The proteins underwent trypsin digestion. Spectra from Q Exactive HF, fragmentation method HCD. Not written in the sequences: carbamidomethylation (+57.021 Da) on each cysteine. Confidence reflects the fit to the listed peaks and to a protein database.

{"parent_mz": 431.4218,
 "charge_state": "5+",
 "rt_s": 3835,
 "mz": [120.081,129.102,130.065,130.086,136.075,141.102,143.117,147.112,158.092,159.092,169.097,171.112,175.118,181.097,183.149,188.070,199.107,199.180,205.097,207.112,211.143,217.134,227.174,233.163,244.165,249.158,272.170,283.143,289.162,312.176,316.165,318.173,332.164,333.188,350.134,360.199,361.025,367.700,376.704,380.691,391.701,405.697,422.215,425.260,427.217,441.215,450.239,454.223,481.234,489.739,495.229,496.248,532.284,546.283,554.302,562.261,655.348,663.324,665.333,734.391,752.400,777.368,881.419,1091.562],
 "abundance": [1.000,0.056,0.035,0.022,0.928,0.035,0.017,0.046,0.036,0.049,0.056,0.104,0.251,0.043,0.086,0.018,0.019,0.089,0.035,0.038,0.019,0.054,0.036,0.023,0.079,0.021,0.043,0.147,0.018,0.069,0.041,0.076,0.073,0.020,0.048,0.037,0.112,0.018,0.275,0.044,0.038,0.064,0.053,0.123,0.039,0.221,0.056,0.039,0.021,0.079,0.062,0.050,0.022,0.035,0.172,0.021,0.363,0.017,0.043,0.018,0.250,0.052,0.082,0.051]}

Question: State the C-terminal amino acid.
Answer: R (arginine).

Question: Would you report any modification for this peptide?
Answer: None to report.

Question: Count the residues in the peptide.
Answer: 18 residues in total.

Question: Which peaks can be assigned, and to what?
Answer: [(175.12, "y1"), (312.18, "y2"), (425.26, "y3"), (554.30, "y4"), (655.35, "y5"), (752.40, "y6"), (376.70, "y6(2+)"), (450.24, "y7(2+)"), (495.23, "b4"), (663.32, "b6"), (332.16, "b6(2+)"), (405.70, "b7(2+)"), (881.42, "b8"), (441.22, "b8(2+)"), (489.74, "b9(2+)"), (1091.56, "b10"), (546.28, "b10(2+)"), (158.09, "y1-17"), (734.39, "y6-18"), (367.70, "y6-18(2+)"), (481.23, "b9-17(2+)"), (141.10, "internal PA-28"), (169.10, "internal PA"), (171.11, "internal PT-28"), (181.10, "internal PT-18"), (183.15, "internal PL-28"), (199.11, "internal PT"), (211.14, "internal PL"), (316.17, "internal PAF"), (120.08, "immonium F"), (136.08, "immonium Y")]

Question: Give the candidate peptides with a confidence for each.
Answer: NKDHPAFAPLYFPTELHR
Reliability: 0.99
Not ruled out: n/a